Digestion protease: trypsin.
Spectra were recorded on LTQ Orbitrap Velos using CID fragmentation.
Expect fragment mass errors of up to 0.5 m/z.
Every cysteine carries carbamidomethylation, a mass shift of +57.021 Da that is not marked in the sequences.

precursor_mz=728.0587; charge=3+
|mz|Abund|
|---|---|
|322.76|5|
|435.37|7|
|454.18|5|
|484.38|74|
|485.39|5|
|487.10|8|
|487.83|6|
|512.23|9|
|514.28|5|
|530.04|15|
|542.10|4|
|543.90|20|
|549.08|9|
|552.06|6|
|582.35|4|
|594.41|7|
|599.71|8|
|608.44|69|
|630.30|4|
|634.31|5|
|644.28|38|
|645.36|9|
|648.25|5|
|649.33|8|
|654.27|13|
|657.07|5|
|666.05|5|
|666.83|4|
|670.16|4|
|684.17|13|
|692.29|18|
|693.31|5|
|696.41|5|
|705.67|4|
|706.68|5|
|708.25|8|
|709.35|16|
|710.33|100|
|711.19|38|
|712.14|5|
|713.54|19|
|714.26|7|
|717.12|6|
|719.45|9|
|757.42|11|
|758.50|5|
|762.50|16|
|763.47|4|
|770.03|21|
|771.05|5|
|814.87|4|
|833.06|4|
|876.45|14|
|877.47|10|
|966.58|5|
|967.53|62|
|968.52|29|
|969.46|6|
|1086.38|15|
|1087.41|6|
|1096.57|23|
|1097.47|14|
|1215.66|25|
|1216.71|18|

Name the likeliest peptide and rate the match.
1. KYEDLINPIEPIIPSESPK (confidence 0.99)

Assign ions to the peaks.
322.76 = y6++, 484.38 = y9++, 543.90 = b9++, 549.08 = y10++, 608.44 = b10++, 644.28 = y6, 645.36 = y6 13C, 649.33 = b5, 654.27 = y12++, 657.07 = b11++, 713.54 = b12++, 757.42 = y7, 762.50 = b6, 763.47 = b6 13C, 770.03 = b13++, 876.45 = b7, 967.53 = y9, 968.52 = y9 13C, 1096.57 = y10, 1097.47 = y10 13C, 1215.66 = b10, 1216.71 = b10 13C